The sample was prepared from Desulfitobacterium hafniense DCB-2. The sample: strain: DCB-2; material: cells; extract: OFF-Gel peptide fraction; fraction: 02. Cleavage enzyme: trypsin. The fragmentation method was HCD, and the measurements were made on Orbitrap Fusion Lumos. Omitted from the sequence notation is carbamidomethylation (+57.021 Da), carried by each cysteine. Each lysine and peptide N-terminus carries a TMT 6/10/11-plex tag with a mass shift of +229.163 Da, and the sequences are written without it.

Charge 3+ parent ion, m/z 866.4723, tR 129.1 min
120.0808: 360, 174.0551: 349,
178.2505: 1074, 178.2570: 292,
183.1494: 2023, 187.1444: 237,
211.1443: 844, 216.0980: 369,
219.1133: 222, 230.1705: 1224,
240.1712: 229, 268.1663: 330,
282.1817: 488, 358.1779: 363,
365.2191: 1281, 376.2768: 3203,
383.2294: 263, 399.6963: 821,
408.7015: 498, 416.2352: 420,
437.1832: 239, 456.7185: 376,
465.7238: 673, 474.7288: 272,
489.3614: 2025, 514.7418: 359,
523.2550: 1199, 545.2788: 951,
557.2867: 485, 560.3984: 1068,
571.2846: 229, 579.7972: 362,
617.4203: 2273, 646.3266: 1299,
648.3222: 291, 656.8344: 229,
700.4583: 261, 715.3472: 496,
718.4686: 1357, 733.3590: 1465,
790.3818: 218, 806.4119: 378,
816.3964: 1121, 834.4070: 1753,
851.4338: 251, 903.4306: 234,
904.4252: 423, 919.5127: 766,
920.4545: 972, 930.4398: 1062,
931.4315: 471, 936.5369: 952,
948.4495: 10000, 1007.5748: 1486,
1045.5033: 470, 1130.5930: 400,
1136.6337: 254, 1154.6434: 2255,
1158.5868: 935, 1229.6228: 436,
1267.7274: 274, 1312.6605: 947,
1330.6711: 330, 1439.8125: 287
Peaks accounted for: imm(F) (120.0808), internal PI-CO (183.1494), internal PI (211.1443), internal TN (216.0980), internal FA (219.1133), tag ion (230.1705), internal PIA (282.1817), y1 (376.2768), internal PIAT (383.2294), b2 (416.2352), internal FAW(+31.99) (437.1832), y2 (489.3614), b3 (545.2788), y3 (560.3984), y4 (617.4203), b4 (646.3266), y5-H2O (700.4583), b5-H2O (715.3472), y5 (718.4686), b5 (733.3590), a6 (806.4119), b6-H2O (816.3964), b6 (834.4070), y6-NH3 (919.5127), a7 (920.4545), b7-H2O (930.4398), b7-NH3 (931.4315), y6 (936.5369), b7 (948.4495), y7 (1007.5748), b8 (1045.5033), a9 (1130.5930), y8-H2O (1136.6337), y8 (1154.6434), b9 (1158.5868), b10 (1229.6228), y9 (1267.7274), b11-H2O (1312.6605), b11 (1330.6711), y11 (1439.8125)
Ranking:
  GEETSTNPIATIFAW(+31.99)TGALK (confidence 0.90)
Modifications: dioxidation on W15 | Elemental formula: C111[13C]8H187N25[15N]2O37 | Error: +6.2 ppm | Explained intensity: 81% | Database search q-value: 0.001 | Organism: Desulfitobacterium hafniense | Precursor neutral mass: 2596.395 Da